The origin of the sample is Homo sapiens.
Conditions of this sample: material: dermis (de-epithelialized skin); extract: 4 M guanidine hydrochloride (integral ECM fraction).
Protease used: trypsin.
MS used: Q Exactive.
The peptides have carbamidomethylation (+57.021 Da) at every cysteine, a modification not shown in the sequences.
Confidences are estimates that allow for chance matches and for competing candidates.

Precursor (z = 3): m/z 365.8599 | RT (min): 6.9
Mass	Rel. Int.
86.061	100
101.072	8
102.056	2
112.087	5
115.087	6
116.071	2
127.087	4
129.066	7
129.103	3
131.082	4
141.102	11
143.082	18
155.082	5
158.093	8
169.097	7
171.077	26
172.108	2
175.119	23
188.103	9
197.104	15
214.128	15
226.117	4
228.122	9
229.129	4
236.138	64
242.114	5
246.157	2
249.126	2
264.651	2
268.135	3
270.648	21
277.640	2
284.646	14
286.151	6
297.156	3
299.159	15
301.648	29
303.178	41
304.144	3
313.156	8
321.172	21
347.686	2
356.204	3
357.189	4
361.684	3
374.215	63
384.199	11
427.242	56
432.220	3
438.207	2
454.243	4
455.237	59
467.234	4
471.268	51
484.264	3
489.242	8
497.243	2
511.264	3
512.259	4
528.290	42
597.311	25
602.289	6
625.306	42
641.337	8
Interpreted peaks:
- y1 +R, 175.119
- y2 +A, 246.157
- y3++ +P, 172.108
- y5 +AG, 471.268
- y5++, 236.138
- y6 +G, 528.290
- y6++, 264.651
- b6++, 284.646
- b7 +G, 625.306
- b7++, 313.156
- y1-NH3, 158.093
- y2-NH3, 229.129
- y5-NH3, 454.243
- y6-NH3, 511.264
- a1, 102.056
- a7, 597.311
- int AGP, 226.117
- int AGPA, 297.156
- imm(R-NH3), 112.087
Possible sequences:
  EGAGPRGAGPAR (40%)
  GRSGPPPGSQR (5%)